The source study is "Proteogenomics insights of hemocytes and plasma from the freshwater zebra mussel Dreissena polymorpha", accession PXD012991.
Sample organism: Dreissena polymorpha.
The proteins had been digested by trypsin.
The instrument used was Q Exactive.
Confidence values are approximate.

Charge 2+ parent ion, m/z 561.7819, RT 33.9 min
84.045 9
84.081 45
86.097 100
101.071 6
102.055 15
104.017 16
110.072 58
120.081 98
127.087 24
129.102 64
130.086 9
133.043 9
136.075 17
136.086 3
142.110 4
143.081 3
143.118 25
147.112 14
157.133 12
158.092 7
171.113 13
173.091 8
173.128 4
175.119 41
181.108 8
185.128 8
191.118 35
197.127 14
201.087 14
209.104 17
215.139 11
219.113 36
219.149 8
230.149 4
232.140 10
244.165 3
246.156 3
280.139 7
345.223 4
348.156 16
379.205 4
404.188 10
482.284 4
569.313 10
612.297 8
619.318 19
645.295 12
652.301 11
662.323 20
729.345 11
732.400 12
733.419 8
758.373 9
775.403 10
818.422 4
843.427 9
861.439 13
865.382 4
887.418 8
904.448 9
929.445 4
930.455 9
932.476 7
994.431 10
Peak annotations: immonium E-18 at 84.05; immonium L/I at 86.10; immonium E at 102.06; immonium F at 120.08; y1-17 at 158.09; int. AE-28 at 173.09; y1 at 175.12; a2 at 191.12; int. AE at 201.09; b2 at 219.11; b3 at 348.16; y6-18^2 at 379.21; y3 at 404.19; y5-17 at 645.30; y5 at 662.32; y6-17 at 758.37; y6 at 775.40; y7-17 at 887.42; y7 at 904.45
Best hit: FAEISK[Carbamyl]NDR, probable, 90%
Modified residues: carbamylation on K6; Precursor error: +2.4 ppm; Intensity explained: 45%; Cleavages seen: 5 of 8; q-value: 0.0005; Protein: RRM domain-containing protein (DPMN_109978, A0A9D4KC28); Organism: Dreissena polymorpha; Observed mass: 1121.549 Da; Stretches of unproven order: F1-A2, S5-K6, N7-D8